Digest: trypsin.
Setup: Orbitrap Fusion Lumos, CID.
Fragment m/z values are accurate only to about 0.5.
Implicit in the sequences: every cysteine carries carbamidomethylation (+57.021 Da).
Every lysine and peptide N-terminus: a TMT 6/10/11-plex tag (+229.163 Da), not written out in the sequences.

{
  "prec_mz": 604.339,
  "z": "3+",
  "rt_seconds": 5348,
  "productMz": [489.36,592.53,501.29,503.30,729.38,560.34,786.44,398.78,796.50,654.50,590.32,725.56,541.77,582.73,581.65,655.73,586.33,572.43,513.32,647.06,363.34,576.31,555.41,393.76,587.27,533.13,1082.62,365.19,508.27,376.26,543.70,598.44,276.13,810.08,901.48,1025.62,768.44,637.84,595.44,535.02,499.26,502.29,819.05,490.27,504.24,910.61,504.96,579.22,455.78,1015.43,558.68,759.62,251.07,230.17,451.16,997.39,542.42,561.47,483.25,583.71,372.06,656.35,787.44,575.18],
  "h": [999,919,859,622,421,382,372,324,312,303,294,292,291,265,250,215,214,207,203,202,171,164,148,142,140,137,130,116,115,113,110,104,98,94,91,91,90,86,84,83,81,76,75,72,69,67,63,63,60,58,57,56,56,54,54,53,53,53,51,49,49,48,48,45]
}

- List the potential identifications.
  ILVVAANDGPMPQTR - 99%

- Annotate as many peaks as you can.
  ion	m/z
y(4) 2+	251.07
y(2)	276.13
y(6) 2+	365.19
y(7) 2+	393.76
b(6) 2+	398.78
y(8) 2+	451.16
b(7) 2+	455.78
y(4)-H2O	483.25
y(9)-H2O 2+	499.26
y(4)	501.29
y(4) iso1	502.29
y(9) 2+	508.27
b(8) 2+	513.32
b(9) 2+	541.77
y(10) 2+	543.70
b(3)	555.41
y(11) 2+	579.22
b(10) 2+	590.32
parent-H2O 3+	598.44
b(11)-H2O 2+	647.06
b(4)	654.50
b(5)	725.56
y(6)	729.38
b(13)-H2O 2+	759.62
b(13) 2+ or y(7)-H2O	768.44
y(7)	786.44
y(7) iso1	787.44
b(6)	796.50
b(14)-H2O 2+	810.08
b(14) 2+	819.05
y(8)	901.48
b(7)	910.61
y(9)	1015.43
b(8)	1025.62
b(9)	1082.62

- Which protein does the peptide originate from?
  Elongation factor Tu, mitochondrial (TUFM, P49411), residues 151 to 165.

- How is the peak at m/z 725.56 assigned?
  The m/z 725.56 peak is b(5), meaning the first 5 residues (ILVVA), charge 1+.

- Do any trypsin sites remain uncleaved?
  None were missed.

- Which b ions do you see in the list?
  b3, b4, b5, b6, b7, b8, b9, b10 and b14.